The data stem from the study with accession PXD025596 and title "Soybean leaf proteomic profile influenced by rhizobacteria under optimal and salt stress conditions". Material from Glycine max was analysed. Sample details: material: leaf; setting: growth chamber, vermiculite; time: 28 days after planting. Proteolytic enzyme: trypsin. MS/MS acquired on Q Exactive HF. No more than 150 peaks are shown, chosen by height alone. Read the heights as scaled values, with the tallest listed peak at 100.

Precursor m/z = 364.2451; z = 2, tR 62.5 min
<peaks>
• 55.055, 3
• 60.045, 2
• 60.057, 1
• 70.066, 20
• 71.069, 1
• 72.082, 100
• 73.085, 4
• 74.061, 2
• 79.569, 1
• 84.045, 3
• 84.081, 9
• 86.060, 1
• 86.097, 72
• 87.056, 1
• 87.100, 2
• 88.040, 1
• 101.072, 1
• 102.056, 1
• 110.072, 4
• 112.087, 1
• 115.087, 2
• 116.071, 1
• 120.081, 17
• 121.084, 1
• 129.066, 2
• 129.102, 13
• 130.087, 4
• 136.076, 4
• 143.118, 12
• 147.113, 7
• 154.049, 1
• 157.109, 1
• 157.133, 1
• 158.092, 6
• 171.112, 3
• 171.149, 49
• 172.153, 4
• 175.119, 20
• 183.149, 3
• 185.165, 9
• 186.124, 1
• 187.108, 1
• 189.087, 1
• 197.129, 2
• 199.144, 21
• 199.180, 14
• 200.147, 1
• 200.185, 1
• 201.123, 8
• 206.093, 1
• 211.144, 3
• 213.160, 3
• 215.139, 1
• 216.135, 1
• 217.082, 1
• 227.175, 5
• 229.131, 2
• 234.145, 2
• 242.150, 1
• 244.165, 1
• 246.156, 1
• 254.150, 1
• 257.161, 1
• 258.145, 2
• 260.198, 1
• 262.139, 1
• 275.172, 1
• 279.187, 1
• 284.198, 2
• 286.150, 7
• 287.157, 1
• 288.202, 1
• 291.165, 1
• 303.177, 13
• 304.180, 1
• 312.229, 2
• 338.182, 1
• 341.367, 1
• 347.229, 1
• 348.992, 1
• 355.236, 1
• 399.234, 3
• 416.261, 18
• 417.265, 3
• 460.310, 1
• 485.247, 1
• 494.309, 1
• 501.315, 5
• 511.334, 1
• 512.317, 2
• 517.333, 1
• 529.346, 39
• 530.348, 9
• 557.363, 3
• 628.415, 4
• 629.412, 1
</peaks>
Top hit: VVLLGAR (0.98)
Formula: C33H62N10O8
Explained intensity: 74%
Backbone bonds with an ion: 6 of 6
Source protein: Glutathione S-transferase (LOC548030, Q9FQE2)
Protein positions: 7-13
Protein's organism: Glycine max
Stretches of unproven order: none
Annotation: 72.082 (V immonium) | 73.085 (V immonium 13C) | 86.097 (L/I immonium) | 87.100 (L/I immonium 13C) | 101.072 (internal GA-CO) | 112.087 (R-NH3 immonium) | 129.066 (internal GA) | 143.118 (internal LG-CO) | 157.109 (y1-H2O) | 158.092 (y1-NH3) | 171.112 (internal LG) | 171.149 (a2) | 172.153 (a2 13C) | 175.119 (y1) | 185.165 (internal VL-CO) | 199.144 (b2) | 199.180 (internal LL-CO) | 200.147 (b2 13C) | 200.185 (internal LL-CO 13C) | 213.160 (internal VL) | 227.175 (internal LL) | 229.131 (y2-NH3) | 242.150 (internal LGA) | 246.156 (y2) | 284.198 (internal LLG) | 286.150 (y3-NH3) | 303.177 (y3) | 304.180 (y3 13C) | 312.229 (b3) | 355.236 (p-H2O(2+)) | 399.234 (y4-NH3) | 416.261 (y4) | 417.265 (y4 13C) | 512.317 (y5-NH3) | 529.346 (y5) | 530.348 (y5 13C) | 628.415 (y6)